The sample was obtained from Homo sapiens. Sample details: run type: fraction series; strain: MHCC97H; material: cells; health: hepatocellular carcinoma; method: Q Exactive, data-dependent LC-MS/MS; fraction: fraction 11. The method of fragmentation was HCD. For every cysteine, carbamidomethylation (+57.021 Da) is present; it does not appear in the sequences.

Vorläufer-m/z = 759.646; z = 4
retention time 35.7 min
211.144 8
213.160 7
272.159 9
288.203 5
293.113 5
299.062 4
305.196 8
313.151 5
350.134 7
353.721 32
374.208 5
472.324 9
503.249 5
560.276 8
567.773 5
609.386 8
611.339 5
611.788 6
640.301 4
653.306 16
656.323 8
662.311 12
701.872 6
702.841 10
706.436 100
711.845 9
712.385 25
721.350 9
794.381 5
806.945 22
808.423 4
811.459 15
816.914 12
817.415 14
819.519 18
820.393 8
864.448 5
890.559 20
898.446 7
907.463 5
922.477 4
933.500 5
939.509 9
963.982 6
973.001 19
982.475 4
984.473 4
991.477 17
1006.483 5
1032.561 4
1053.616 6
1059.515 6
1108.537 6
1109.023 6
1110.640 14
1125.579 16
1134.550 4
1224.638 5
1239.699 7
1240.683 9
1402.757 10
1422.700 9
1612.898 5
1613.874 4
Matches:
1. [Acetyl]-GIVMDSGDGVTHIVPIYEGYALPHAILR (confidence 0.90)
Modifications: acetylation on the N-terminus
Molecular formula: C138H215N35O40S
Intensity explained: 50%
Backbone bonds with an ion: 11 of 27
Protein's organism: Homo sapiens
Observed mass: 3034.555 Da
Fragment annotation:
* 211.144 = int PI
* 213.160 = int IV
* 288.203 = y(2)
* 293.113 = int YE
* 305.196 = y(5)^2
* 350.134 = int YEG
* 353.721 = y(6)^2
* 374.208 = int PIY
* 472.324 = y(4)
* 503.249 = int PIYE
* 609.386 = y(5)
* 611.339 = y(11)-H2O^2
* 701.872 = y(12)^2
* 706.436 = y(6)
* 806.945 = y(14)^2
* 817.415 = b(16)^2
* 819.519 = y(7)
* 890.559 = y(8)
* 1053.616 = y(9)
* 1109.023 = b(21)^2
* 1110.640 = y(10)
* 1239.699 = y(11)
* 1402.757 = y(12)
* 1612.898 = y(14)